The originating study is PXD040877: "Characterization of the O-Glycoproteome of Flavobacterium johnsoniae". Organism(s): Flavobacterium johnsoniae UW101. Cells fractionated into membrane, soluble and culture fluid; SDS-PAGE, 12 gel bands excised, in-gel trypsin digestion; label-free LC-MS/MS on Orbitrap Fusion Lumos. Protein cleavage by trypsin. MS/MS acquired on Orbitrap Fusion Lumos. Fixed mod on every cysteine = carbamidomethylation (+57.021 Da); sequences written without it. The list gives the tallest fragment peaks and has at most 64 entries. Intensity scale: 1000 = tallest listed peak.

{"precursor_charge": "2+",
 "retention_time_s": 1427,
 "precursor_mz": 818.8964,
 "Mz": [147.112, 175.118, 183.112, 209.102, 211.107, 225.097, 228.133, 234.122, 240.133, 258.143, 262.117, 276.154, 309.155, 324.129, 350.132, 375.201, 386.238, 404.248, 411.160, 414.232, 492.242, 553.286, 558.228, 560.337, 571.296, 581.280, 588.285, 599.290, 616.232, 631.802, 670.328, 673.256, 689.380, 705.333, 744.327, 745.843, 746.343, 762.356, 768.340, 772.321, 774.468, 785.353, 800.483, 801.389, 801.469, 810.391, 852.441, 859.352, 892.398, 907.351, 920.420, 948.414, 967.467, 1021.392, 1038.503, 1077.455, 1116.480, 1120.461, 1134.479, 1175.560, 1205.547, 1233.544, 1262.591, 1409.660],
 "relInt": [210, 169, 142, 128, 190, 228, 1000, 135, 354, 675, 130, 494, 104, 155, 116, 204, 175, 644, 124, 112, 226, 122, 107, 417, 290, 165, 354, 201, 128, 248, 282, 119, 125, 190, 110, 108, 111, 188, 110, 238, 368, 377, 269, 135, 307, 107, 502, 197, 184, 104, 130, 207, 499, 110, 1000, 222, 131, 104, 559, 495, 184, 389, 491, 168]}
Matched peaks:
| m/z | ion |
|---|---|
| 147.112 | y1 |
| 209.102 | int(HA) |
| 211.107 | b2-NH3 |
| 225.097 | int(SH) |
| 228.133 | b2 |
| 234.122 | int(NF-CO) |
| 258.143 | y2-H2O |
| 262.117 | int(NF) |
| 276.154 | y2 |
| 324.129 | int(HAD) |
| 350.132 | int(ADY) |
| 375.201 | b3 |
| 386.238 | y3-H2O |
| 404.248 | y3 |
| 411.160 | int(SHAD) |
| 414.232 | int(EGVK) |
| 560.337 | y5 |
| 571.296 | a5 |
| 581.280 | b5-H2O |
| 588.285 | y10^2 |
| 599.290 | b5 |
| 631.802 | y11^2 |
| 670.328 | b6 |
| 689.380 | y6 |
| 705.333 | y12^2 |
| 745.843 | b13^2 |
| 746.343 | b13^2 M+1 |
| 762.356 | y13^2 |
| 785.353 | b7 |
| 810.391 | parent-NH3^2 |
| 852.441 | y7 |
| 920.420 | a8 |
| 948.414 | b8 |
| 967.467 | y8 |
| 1038.503 | y9 |
| 1077.455 | b9 |
| 1134.479 | b10 |
| 1175.560 | y10 |
| 1205.547 | a11 |
| 1233.544 | b11 |
| 1262.591 | y11 |
| 1409.660 | y12 |
Proposed sequence: INFSHADYEGVKEK [near certain]
Modified residues: none
Formula: C73H109N19O24
Monoisotopic mass: 1635.7893 Da
Precursor error: -6.7 ppm
Cleavages seen: 13 of 13
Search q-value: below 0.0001
Source protein: Pyruvate kinase (Fjoh_1141, A5FKV1)
Protein's organism: Flavobacterium johnsoniae
Neutral mass: 1635.778 Da